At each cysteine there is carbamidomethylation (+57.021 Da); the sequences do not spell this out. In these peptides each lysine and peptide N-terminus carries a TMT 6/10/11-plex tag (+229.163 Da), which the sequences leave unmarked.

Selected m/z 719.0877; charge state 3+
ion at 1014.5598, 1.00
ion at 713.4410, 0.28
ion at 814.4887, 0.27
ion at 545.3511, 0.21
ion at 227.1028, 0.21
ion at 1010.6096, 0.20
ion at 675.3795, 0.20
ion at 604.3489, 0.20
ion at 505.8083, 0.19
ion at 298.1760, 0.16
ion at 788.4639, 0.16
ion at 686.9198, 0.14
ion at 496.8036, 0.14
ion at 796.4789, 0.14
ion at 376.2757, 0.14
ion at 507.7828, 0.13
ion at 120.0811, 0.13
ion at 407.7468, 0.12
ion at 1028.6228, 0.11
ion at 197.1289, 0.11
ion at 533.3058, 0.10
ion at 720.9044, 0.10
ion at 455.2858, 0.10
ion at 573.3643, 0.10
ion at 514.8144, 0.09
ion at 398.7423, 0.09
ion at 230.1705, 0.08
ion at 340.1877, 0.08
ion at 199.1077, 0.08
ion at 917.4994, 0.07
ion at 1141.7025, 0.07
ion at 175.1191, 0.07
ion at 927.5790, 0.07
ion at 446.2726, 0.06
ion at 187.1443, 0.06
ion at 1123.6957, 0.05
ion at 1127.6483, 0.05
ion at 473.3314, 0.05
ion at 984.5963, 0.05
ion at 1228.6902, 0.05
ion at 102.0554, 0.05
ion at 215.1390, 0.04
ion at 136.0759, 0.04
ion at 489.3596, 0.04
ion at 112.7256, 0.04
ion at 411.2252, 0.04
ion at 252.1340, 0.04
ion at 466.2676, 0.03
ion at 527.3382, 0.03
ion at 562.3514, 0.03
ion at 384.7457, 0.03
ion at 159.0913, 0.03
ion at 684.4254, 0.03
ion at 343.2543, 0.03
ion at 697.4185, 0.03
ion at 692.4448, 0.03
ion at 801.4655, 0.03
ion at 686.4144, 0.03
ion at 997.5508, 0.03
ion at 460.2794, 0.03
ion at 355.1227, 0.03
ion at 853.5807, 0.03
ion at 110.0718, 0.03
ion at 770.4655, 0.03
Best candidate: LTTPATLTLPEIAASGLTR
ID confidence: 0.99
PTMs: only the fixed ones
Molecular formula: C93[13C]4H168N23[15N]O30
Monoisotopic mass: 2154.2463 Da
Mass error: -2.3 ppm
Matched intensity: 63%
Backbone bonds with an ion: 13 of 18
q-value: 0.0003
Neutral mass: 2154.241 Da
Interpreted peaks:
ion	m/z
imm E	102.0554
y1	175.1191
TL-CO internal	187.1443
TL-H2O internal	197.1289
TP internal	199.1077
TL internal	215.1390
PE internal	227.1028
cleaved tag	230.1705
LPE internal	340.1877
b1	343.2543
PEIA internal	411.2252
y4	446.2726
y10^2+	507.7828
b3-H2O	527.3382
y5	533.3058
b3	545.3511
y7	675.3795
b5	713.4410
y8	788.4639
b6-H2O	796.4789
b6	814.4887
y9	917.4994
b7	927.5790
b8-H2O	1010.6096
y10	1014.5598
b8	1028.6228
b9-H2O	1123.6957
y11	1127.6483
b9	1141.7025
y12	1228.6902

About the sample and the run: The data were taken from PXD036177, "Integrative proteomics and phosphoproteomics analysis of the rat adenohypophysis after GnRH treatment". organism=Rattus norvegicus. Sample details: material: adenohypophysis; multiplexed conditions: negative control and GnRH (gonadorelin) treated. The proteins were cleaved with trypsin. The mass spectrometer used was Q Exactive HF, with HCD as the fragmentation method.